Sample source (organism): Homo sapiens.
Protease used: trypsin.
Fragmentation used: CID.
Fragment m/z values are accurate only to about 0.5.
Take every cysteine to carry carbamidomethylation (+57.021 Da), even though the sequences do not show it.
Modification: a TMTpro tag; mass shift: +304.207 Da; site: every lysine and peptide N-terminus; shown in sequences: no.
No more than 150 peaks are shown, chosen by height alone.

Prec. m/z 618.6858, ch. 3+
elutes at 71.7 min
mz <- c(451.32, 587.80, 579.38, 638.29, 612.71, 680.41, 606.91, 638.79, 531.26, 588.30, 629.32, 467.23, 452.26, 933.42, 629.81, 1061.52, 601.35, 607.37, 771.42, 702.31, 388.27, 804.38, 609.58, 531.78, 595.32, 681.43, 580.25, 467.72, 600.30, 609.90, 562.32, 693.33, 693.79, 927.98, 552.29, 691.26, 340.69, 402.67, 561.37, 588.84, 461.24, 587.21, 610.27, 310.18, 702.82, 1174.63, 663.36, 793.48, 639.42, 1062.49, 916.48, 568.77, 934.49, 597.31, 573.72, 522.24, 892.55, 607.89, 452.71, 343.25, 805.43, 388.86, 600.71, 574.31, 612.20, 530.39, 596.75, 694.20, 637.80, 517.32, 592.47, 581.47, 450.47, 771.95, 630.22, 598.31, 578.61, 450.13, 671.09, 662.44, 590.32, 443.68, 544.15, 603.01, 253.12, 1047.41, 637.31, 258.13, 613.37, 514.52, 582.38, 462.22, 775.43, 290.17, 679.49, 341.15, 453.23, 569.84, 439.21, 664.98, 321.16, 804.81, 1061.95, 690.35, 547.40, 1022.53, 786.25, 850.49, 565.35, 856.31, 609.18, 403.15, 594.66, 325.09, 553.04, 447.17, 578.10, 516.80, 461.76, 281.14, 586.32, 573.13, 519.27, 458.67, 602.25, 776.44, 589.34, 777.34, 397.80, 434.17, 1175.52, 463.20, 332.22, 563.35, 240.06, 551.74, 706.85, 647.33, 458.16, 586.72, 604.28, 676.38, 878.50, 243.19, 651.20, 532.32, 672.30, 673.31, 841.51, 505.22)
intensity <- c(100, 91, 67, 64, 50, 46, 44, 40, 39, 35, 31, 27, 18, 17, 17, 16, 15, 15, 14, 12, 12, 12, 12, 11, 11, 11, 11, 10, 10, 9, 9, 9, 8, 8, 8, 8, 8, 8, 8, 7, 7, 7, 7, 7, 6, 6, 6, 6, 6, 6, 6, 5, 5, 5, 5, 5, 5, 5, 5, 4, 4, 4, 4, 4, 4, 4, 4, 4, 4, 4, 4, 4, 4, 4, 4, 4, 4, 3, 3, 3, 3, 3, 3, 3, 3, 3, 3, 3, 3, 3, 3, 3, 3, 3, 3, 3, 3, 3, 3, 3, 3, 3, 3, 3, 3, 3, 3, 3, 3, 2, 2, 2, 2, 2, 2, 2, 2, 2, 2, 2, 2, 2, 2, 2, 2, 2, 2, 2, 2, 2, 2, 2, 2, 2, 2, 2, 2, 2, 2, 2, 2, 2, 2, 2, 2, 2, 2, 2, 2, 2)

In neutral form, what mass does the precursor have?
1853.036 Da, found by subtracting 1.00728 from the m/z and multiplying the difference by 3.

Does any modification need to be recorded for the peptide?
No reportable modification.

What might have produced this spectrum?
EQELEQLTQK
Estimated probability: 99%
Close rivals: -

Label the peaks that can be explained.
451.32 is y1 | 587.80 is b7²⁺ | 579.38 is y2 | 638.29 is b8²⁺ | 612.71 is precursor-H2O³⁺ | 680.41 is y3 | 531.26 is b6²⁺ | 629.32 is b8-H2O²⁺ | 467.23 is b5²⁺ | 452.26 is y1+i | 933.42 is b5 | 1061.52 is b6 | 702.31 is b9²⁺ | 804.38 is b4 | 681.43 is y3+i | 580.25 is y2+i | 562.32 is b2 | 693.33 is b9-H2O²⁺ | 691.26 is b3 | 1174.63 is b7 | 793.48 is y4 | 934.49 is b5+i | 662.44 is y3-H2O | 1175.52 is b7+i | 563.35 is b2+i